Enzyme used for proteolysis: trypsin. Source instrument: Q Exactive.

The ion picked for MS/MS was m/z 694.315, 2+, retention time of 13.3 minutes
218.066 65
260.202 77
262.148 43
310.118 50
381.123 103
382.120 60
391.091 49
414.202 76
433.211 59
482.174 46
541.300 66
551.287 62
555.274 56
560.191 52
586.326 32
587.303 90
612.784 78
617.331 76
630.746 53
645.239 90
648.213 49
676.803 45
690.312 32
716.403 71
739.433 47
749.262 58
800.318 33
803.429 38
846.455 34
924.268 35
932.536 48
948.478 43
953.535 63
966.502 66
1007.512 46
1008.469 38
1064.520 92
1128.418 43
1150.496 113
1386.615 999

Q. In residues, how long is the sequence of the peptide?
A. Length: 11 residues.

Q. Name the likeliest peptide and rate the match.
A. YC(+57.02)GYEKPDDIK
Posterior probability: 99%

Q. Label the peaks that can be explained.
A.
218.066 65 none
260.202 77 y2
262.148 43 none
310.118 50 none
381.123 103 b3
382.120 60 none
391.091 49 none
414.202 76 none
433.211 59 none
482.174 46 none
541.300 66 none
551.287 62 none
555.274 56 none
560.191 52 none
586.326 32 none
587.303 90 y5
612.784 78 y10 2+
617.331 76 none
630.746 53 none
645.239 90 none
648.213 49 none
676.803 45 none
690.312 32 none
716.403 71 none
739.433 47 none
749.262 58 none
800.318 33 none
803.429 38 none
846.455 34 none
924.268 35 none
932.536 48 none
948.478 43 none
953.535 63 none
966.502 66 none
1007.512 46 y8
1008.469 38 none
1064.520 92 y9
1128.418 43 b9
1150.496 113 none
1386.615 999 none

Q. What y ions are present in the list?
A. y2, y5, y8, y9 and y10.